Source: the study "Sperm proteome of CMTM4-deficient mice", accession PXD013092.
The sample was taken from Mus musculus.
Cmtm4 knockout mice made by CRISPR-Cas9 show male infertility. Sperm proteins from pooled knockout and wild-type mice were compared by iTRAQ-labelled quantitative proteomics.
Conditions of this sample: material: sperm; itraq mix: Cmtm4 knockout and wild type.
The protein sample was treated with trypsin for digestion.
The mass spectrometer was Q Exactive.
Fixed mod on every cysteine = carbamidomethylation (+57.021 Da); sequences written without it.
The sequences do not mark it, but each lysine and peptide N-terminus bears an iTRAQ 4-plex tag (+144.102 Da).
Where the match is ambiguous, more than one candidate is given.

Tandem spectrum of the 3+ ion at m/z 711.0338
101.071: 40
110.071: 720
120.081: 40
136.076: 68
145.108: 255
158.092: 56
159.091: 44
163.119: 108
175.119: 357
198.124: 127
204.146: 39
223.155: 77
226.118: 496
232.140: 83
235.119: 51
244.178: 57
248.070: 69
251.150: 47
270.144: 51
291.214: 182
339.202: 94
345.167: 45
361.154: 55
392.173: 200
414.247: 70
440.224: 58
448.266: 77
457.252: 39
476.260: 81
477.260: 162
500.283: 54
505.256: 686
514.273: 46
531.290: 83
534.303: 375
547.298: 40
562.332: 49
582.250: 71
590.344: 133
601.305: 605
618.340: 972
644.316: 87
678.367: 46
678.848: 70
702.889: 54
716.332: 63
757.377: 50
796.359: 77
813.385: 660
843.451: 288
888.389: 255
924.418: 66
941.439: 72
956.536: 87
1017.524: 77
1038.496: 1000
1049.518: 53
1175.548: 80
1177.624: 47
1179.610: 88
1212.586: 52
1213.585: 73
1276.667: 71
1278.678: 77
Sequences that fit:
#1 SCLLPQLHPQPDSGPQGR: 99%
Modifications: only the fixed ones; Formula: C88[13C]3H147N28[15N]O28S; Monoisotopic mass: 2130.0762 Da; Mass error: +1.6 ppm; Intensity explained: 76%; Bonds covered: 14 of 17; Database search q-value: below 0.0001; From protein: Geranylgeranyl transferase type-2 subunit alpha (Rabggta, Q9JHK4); Location: 185-202; Order taken from the database: P5-Q6, P15-G17
Fragment annotation:
101.071: 40 "imm Q"
110.071: 720 "imm H"
120.081: 40 "n/a"
136.076: 68 "n/a"
145.108: 255 "intact tag"
158.092: 56 "y1-NH3"
159.091: 44 "n/a"
163.119: 108 "n/a"
175.119: 357 "y1"
198.124: 127 "internal PQ-CO"
204.146: 39 "a1"
223.155: 77 "internal LH-CO"
226.118: 496 "internal PQ"
232.140: 83 "b1"
235.119: 51 "internal HP"
244.178: 57 "n/a"
248.070: 69 "n/a"
251.150: 47 "internal LH"
270.144: 51 "n/a"
291.214: 182 "n/a"
339.202: 94 "internal LPQ"
345.167: 45 "n/a"
361.154: 55 "n/a"
392.173: 200 "b2"
414.247: 70 "n/a"
440.224: 58 "y4-NH3"
448.266: 77 "n/a"
457.252: 39 "y4"
476.260: 81 "internal PQLH"
477.260: 162 "a3"
500.283: 54 "n/a"
505.256: 686 "b3"
514.273: 46 "y5"
531.290: 83 "n/a"
534.303: 375 "n/a"
547.298: 40 "b8++"
562.332: 49 "n/a"
582.250: 71 "internal PQPDSG"
590.344: 133 "a4"
601.305: 605 "y6"
618.340: 972 "b4"
644.316: 87 "n/a"
678.367: 46 "n/a"
678.848: 70 "n/a"
702.889: 54 "n/a"
716.332: 63 "y7"
757.377: 50 "y14++"
796.359: 77 "y8-NH3"
813.385: 660 "y8"
843.451: 288 "b6"
888.389: 255 "n/a"
924.418: 66 "y9-NH3"
941.439: 72 "y9"
956.536: 87 "b7"
1017.524: 77 "n/a"
1038.496: 1000 "y10"
1049.518: 53 "n/a"
1175.548: 80 "y11"
1177.624: 47 "n/a"
1179.610: 88 "n/a"
1212.586: 52 "n/a"
1213.585: 73 "n/a"
1276.667: 71 "n/a"
1278.678: 77 "n/a"